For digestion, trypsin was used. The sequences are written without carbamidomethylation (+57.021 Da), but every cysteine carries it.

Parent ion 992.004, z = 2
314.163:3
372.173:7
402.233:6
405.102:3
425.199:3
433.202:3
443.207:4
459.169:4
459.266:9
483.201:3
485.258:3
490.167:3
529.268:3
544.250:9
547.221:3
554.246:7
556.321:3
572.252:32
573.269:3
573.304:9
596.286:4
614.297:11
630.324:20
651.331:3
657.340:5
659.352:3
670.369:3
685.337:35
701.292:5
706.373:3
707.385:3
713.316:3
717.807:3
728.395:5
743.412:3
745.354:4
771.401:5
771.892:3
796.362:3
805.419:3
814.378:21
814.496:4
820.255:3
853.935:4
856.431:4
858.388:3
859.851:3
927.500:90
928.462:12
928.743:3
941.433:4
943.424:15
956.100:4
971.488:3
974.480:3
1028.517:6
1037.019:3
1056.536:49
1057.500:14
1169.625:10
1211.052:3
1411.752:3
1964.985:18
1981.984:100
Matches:
1. AEIEEIELEPSLGNGGLGR - very strong, 99%
Mods: none; Elemental formula: C84H139N23O32; Matched intensity: 51%; Bonds covered: 10 of 18; Neutral mass: 1981.993 Da; Termini: one end was not made by the enzyme; Order not shown by the fragments: A1-E4, P10-S11, G15-R19
Fragment ions: y5 = 459.266; y6 = 573.304; y7 = 630.324; y8 = 743.412; y10 = 927.500; y11 = 1056.536; y12 = 1169.625; y14 = 1411.752; y14^2 = 706.373; b4 = 443.207; b5 = 572.252; b6 = 685.337; b7 = 814.378; b4-H2O = 425.199; b5-H2O = 554.246; b7-H2O = 796.362; a6 = 657.340; internal-EIE = 372.173; internal-IEEI = 485.258